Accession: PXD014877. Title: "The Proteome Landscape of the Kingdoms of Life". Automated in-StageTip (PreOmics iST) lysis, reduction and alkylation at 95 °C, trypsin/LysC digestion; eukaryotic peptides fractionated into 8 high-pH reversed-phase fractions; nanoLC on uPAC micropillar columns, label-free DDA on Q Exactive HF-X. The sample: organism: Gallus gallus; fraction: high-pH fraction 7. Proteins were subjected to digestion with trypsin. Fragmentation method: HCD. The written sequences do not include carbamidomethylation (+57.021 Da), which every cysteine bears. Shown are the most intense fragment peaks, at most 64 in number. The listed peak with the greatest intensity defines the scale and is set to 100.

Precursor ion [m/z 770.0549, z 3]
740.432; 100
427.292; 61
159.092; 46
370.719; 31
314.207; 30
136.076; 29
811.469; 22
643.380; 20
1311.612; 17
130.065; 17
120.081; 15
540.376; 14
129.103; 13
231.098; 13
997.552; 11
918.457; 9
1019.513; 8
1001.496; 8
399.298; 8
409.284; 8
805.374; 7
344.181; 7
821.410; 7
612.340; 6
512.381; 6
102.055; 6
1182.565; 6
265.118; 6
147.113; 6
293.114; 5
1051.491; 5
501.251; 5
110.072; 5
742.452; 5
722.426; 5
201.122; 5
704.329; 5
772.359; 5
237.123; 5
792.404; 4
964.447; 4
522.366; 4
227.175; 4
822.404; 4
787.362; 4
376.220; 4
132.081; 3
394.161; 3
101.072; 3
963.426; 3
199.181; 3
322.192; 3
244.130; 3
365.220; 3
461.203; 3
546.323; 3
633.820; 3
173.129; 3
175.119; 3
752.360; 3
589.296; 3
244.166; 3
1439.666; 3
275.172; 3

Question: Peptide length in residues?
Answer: Residue count: 20.

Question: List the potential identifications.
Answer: KDPTFDTITYEWAPPGLTQK
Match probability: 99%

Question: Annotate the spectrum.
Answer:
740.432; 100 y7
427.292; 61 ?
159.092; 46 imm. W
370.719; 31 y7++
314.207; 30 ?
136.076; 29 imm. Y
811.469; 22 y8
643.380; 20 y6
1311.612; 17 b11
130.065; 17 ?
120.081; 15 imm. F
540.376; 14 ?
129.103; 13 y1-H2O
231.098; 13 ?
997.552; 11 y9
918.457; 9 b8
1019.513; 8 b9
1001.496; 8 b9-H2O
399.298; 8 ?
409.284; 8 ?
805.374; 7 b7
344.181; 7 ?
821.410; 7 ?
612.340; 6 ?
512.381; 6 ?
102.055; 6 imm. E
1182.565; 6 b10
265.118; 6 int. TY
147.113; 6 y1
293.114; 5 int. YE
1051.491; 5 ?
501.251; 5 b9-H2O++
110.072; 5 ?
742.452; 5 ?
722.426; 5 y7-H2O
201.122; 5 ?
704.329; 5 b6
772.359; 5 ?
237.123; 5 int. TY-CO
792.404; 4 ?
964.447; 4 ?
522.366; 4 ?
227.175; 4 ?
822.404; 4 ?
787.362; 4 b7-H2O
376.220; 4 y3
132.081; 3 ?
394.161; 3 int. TYE
101.072; 3 imm. Q
963.426; 3 ?
199.181; 3 ?
322.192; 3 y6++
244.130; 3 b2
365.220; 3 int. PPGL
461.203; 3 int. DPTF
546.323; 3 y5
633.820; 3 ?
173.129; 3 ?
175.119; 3 ?
752.360; 3 ?
589.296; 3 b5
244.166; 3 ?
1439.666; 3 ?
275.172; 3 y2

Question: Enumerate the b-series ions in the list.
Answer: b2, b5, b6, b7, b8, b9, b10 and b11.

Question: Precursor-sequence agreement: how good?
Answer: The computed m/z is 770.0547; the error is therefore +0.2 ppm.

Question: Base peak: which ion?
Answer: m/z: 740.432 | Ion: y7 | Description: the last 7 residues (PPGLTQK), charge 1+

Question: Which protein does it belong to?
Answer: LIM and cysteine rich domains 1 (LMCD1, E1BQR6, Gallus gallus), residues 104 to 123.